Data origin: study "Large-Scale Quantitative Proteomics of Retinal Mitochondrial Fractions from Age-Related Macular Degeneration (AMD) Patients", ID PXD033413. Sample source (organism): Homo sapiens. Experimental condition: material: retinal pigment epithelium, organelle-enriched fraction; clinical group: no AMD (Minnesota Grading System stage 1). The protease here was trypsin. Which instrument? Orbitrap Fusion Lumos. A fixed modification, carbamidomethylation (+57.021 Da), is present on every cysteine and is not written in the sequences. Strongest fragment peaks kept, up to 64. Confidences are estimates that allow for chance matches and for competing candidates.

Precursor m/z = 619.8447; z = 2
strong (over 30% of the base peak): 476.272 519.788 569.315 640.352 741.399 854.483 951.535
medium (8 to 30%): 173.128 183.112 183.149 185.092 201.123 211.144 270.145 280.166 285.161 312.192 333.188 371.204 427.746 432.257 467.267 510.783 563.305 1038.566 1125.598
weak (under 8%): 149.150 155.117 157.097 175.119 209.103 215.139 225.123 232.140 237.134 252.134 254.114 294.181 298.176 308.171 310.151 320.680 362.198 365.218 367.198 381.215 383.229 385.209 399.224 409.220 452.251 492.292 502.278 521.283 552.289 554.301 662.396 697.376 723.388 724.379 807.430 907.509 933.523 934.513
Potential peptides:
- LSSPLTAHVTGR: 99%
Modified residues: none | Chemical formula: C53H91N17O17 | Mass error: -2.5 ppm | Matched intensity: 93% | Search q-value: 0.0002 | Protein match: Retinoid isomerohydrolase (RPE65, Q16518) | Observed mass: 1237.675 Da | Residues whose order the peaks leave open: none
Annotation: {"internal SP-CO": 157.097, "a2+": 173.128, "y1+": 175.119, "b2-H2O+": 183.112, "internal PL-CO": 183.149, "internal SP": 185.092, "b2+": 201.123, "internal AH": 209.103, "internal PL": 211.144, "internal LT": 215.139, "y2+": 232.140, "internal HV": 237.134, "b3-H2O+": 270.145, "internal SPL-H2O": 280.166, "internal PLT-H2O": 294.181, "internal SPL": 298.176, "internal AHV": 308.171, "internal TAH": 310.151, "internal PLT": 312.192, "y6++": 320.680, "y3+": 333.188, "y7-H2O++": 362.198, "b4-H2O+": 367.198, "y7++": 371.204, "internal PLTA": 383.229, "b4+": 385.209, "internal SPLT": 399.224, "internal TAHV": 409.220, "y8++": 427.746, "y4+": 432.257, "y9-H2O++": 467.267, "y9++": 476.272, "y10-H2O++": 510.783, "y10++": 519.788, "y5-NH3+": 552.289, "y11-H2O++": 554.301, "y11++": 563.305, "y5+": 569.315, "y6+": 640.352, "y7-H2O+": 723.388, "y7-NH3+": 724.379, "y7+": 741.399, "b8+": 807.430, "y8+": 854.483, "y9-H2O+": 933.523, "y9-NH3+": 934.513, "y9+": 951.535, "y10+": 1038.566, "y11+": 1125.598}